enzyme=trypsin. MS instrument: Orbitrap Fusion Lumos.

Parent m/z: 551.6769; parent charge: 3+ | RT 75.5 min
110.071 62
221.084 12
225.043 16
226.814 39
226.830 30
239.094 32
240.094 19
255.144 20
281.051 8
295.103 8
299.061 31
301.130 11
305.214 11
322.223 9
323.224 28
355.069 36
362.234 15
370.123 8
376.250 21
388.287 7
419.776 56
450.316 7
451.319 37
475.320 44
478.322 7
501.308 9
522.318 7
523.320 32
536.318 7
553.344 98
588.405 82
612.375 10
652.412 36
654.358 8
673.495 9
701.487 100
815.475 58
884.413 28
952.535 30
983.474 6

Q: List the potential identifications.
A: (+304.21)-GIIIHYVPALPR [0.99]

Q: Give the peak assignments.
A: 110.071 (immonium H) | 255.144 (y2-NH3) | 301.130 (int. HY) | 305.214 (cleaved tag) | 362.234 (b1) | 419.776 (b5²⁺) | 475.320 (b2) | 501.308 (b6²⁺) | 536.318 (y5-NH3) | 553.344 (y5) | 588.405 (b3) | 652.412 (y6) | 673.495 (a4) | 701.487 (b4) | 815.475 (y7) | 952.535 (y8)

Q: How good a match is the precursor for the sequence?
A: With a calculated m/z of 551.6772, the error comes to -0.6 ppm.

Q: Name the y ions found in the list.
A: y5, y6, y7 and y8.

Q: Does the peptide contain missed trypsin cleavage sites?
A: Zero.

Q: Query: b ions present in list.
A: b1, b2, b3, b4, b5 and b6.